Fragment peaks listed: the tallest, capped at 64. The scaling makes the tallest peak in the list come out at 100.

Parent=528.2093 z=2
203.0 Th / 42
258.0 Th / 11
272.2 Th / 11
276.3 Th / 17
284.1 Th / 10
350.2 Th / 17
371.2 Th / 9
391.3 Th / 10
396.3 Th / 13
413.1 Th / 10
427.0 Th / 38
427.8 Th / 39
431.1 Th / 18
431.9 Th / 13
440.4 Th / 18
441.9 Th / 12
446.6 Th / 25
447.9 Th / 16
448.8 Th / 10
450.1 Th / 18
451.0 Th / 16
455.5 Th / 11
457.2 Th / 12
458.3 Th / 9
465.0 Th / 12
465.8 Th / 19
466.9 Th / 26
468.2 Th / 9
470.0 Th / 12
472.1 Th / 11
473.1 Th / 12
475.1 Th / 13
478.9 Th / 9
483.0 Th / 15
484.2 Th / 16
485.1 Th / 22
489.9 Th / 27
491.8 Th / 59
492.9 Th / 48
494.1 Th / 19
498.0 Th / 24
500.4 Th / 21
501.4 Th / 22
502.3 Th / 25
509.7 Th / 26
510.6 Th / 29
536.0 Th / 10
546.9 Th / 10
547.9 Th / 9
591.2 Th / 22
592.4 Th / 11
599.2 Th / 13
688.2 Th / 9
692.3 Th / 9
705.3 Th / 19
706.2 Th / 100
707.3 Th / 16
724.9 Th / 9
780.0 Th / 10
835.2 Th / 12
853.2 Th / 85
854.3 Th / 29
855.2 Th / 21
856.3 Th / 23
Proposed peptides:
#1 SDFN(deam)AEDEK (prob. 99%)
Mods: deamidation on N4 | Bond coverage: 6 of 8 | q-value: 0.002 | Protein's organism: Pseudomonas putida | Precursor neutral mass: 1054.404 Da | Order taken from the database: S1-D2, E8-K9
Fragment matches: {"b2": 203.0, "y2": 276.3, "b3": 350.2, "y3": 391.3, "y7++": 427.0, "b4": 465.0, "b5": 536.0, "y5": 591.2, "y5 isotope": 592.4, "y6": 706.2, "y6 isotope": 707.3, "y7": 853.2, "y7 isotope": 854.3}

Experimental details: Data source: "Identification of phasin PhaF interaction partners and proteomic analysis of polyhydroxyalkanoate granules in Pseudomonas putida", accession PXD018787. The specimen is from Pseudomonas putida KT2440. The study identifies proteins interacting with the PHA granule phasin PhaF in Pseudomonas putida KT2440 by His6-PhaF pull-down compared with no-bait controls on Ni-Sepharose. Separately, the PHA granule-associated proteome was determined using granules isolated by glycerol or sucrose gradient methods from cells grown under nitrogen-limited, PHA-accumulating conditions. Sample conditions: strain: KT2440; material: PHA granules; medium: M63 nitrogen-limited minimal medium with 15 mM sodium octanoate; time: 24 hours; extract: glycerol gradient granule isolation. Enzymatic digestion was performed using trypsin. The mass spectrometer used was LTQ Orbitrap Velos, with CID as the fragmentation method. Fragment tolerance: 0.5 m/z.